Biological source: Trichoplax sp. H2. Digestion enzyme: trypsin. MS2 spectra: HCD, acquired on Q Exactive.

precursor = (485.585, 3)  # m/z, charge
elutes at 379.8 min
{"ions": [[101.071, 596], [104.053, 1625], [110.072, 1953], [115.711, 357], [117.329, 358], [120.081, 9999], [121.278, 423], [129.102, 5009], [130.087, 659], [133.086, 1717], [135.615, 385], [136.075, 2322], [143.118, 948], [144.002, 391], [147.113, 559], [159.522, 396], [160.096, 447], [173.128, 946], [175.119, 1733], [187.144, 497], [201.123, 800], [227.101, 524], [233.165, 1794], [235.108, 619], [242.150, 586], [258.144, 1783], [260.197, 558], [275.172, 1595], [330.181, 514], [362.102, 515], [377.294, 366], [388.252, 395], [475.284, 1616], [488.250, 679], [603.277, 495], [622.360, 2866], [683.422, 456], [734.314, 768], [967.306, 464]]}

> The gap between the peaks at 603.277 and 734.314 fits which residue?
With a residue mass of 131.040, methionine (M) matches the gap of 131.037.

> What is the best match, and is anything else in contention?
MKIDDMVFSLQK
Confidence: 0.99

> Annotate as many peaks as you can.
y1 = 147.11, y2 = 275.17, y3 = 388.25, y4 = 475.28, y5 = 622.36, b4 = 488.25, b5 = 603.28, b6 = 734.31, y1-H2O = 129.10, y1-NH3 = 130.09, y2-NH3 = 258.14, internal-SL-CO = 173.13, internal-SL = 201.12, internal-FS = 235.11, internal-LQ = 242.15, internal-DDM = 362.10, Q immonium = 101.07, M immonium = 104.05, F immonium = 120.08

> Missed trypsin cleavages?
1 skipped, after K2.

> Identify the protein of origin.
Mitochondrial-processing peptidase subunit beta (TRIADDRAFT_63547, B3RIC4, Trichoplax adhaerens), residues 356 to 367.

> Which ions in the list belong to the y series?
y1, y2, y3, y4 and y5.

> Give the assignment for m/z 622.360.
m/z 622.360: y5, the last 5 residues (FSLQK), charge 1+.